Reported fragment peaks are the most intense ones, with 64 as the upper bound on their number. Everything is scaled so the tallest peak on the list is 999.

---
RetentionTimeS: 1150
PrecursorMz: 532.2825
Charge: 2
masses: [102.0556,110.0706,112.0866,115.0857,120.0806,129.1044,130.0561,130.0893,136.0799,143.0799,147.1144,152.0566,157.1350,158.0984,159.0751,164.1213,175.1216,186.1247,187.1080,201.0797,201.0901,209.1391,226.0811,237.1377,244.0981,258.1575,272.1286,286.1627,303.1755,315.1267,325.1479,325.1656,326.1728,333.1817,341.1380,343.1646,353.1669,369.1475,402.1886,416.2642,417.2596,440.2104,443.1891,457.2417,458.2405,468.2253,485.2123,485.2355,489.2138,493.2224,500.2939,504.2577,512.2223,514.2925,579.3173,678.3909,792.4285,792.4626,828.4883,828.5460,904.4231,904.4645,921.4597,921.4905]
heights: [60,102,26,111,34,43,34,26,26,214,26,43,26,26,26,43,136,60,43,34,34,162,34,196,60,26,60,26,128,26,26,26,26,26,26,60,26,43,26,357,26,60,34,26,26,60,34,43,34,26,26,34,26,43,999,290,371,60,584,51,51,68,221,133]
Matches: {"AAENVYIQR": "99%"}
Theoretical neutral mass: 1062.5458 Da; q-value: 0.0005; Observed mass: 1062.550 Da
What each peak is: 102.0556 [imm. E]; 112.0866 [imm. R-NH3]; 115.0857 [a2+]; 143.0799 [b2+]; 175.1216 [y1+]; 272.1286 [b3+]; 303.1755 [y2+]; 315.1267 [int(AEN)]; 369.1475 [b4-NH3+]; 416.2642 [y3+]; 457.2417 [a5+]; 485.2355 [b5+]; 579.3173 [y4+]; 678.3909 [y5+]; 792.4285 [y6+]; 904.4645 [y7-NH3+]; 921.4905 [y7+]

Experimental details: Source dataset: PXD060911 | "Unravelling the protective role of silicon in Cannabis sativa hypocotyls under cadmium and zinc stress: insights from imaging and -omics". The biological material was derived from Cannabis sativa. Recorded for this sample: material: hypocotyl; treatment: cadmium + silicon. Cleaved with trypsin. Instrument: TripleTOF 6600 (fragmentation by CID).